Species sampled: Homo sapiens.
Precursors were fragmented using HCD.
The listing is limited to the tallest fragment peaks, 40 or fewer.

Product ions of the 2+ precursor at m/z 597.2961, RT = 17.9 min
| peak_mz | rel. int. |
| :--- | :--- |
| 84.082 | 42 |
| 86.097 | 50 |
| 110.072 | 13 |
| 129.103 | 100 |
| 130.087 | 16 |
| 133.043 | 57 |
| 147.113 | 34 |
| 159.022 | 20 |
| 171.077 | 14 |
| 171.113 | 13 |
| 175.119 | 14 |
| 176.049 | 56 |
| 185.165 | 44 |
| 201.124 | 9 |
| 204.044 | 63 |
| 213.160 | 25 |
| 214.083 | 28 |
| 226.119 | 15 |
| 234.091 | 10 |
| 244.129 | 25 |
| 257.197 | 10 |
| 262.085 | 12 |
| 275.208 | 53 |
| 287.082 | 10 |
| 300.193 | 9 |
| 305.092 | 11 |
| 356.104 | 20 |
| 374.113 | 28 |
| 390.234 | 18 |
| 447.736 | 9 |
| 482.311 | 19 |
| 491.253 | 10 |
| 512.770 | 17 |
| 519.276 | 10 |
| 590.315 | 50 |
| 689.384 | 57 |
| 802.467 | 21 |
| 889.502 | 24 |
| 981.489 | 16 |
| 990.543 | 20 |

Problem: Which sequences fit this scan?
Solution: [+43.0058]-C[+57.0215]TSIVAEDKK - firm

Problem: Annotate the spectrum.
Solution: {"Imm-K-NH3": 84.082, "Imm-L/I": 86.097, "y1-H2O": 129.103, "y1-NH3": 130.087, "Imm-C(cam)": 133.043, "y1": 147.113, "internal VA": 171.113, "a1": 176.049, "internal IV-CO": 185.165, "internal SI": 201.124, "b1": 204.044, "internal IV": 213.160, "internal DK": 244.129, "y2-H2O": 257.197, "y2": 275.208, "b2-H2O": 287.082, "internal SIV": 300.193, "b2": 305.092, "b3-H2O": 374.113, "y3": 390.234, "y4": 519.276, "y5": 590.315, "y6": 689.384, "y7": 802.467, "y8": 889.502, "y9": 990.543}

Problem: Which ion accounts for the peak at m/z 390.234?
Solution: Identity of m/z 390.234: y3 - the last 3 residues (DKK), charge 1+.

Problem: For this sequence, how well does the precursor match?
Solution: Calc. m/z 597.2952, error +1.6 ppm.

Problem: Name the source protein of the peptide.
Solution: Acid ceramidase (ASAH1, Q13510), residues 143 to 152.

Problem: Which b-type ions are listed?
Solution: b1 and b2.